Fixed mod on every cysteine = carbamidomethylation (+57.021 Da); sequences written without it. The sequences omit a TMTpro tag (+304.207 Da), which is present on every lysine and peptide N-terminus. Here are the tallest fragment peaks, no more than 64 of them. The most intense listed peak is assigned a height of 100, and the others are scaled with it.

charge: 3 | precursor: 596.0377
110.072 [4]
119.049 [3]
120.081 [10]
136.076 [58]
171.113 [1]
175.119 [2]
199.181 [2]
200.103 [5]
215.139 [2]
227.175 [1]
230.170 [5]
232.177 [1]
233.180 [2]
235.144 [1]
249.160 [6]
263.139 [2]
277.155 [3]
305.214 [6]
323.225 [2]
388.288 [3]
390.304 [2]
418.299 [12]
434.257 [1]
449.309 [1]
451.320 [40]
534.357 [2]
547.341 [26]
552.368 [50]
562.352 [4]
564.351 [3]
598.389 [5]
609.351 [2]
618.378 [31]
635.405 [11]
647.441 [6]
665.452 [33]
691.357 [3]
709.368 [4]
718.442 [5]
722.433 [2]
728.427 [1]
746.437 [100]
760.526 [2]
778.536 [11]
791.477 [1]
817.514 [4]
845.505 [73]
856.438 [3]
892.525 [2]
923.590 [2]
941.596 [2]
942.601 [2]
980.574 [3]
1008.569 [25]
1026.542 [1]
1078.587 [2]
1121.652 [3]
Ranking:
1) IEAQVYILTK (confidence 99%)
PTMs: only the fixed ones; Formula: C71[13C]14H142N14[15N]4O22; Monoisotopic mass: 1785.0897 Da; Error: +0.9 ppm; Bonds covered: 9 of 9; From protein: Elongation factor Tu (TUFM, A0A9F2NV72); Residues: 360-369; Organism: Python bivittatus; Measured neutral mass: 1785.091 Da
Ions assigned:
136.08	Y immonium
199.18	IL-CO internal
200.10	AQ internal
215.14	LT internal
227.18	IL internal
235.14	VY-CO internal
249.16	YI-CO internal
263.14	VY internal
277.16	YI internal
305.21	cleaved tag
390.30	a1
418.30	b1
451.32	y1
534.36	y2-H2O
547.34	b2
552.37	y2
618.38	b3
647.44	y3-H2O
665.45	y3
718.44	a4
728.43	b4-H2O
746.44	b4
760.53	y4-H2O
778.54	y4
817.51	a5
845.51	b5
923.59	y5-H2O
941.60	y5
980.57	a6
1008.57	b6
1121.65	b7

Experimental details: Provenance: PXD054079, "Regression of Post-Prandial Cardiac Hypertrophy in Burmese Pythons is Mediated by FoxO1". The sample derives from Python bivittatus. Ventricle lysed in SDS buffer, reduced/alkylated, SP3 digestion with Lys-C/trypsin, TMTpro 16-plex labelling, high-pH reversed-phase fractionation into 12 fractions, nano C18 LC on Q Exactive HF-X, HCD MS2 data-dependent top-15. The sample: material: heart ventricle tissue; mixed: pooled feeding timepoints (TMT multiplex). Digested with trypsin. Measurements were performed with Q Exactive HF-X as the instrument. Peaks come from MaxQuant's processed lists, in which most multiply charged fragments are given as 1+.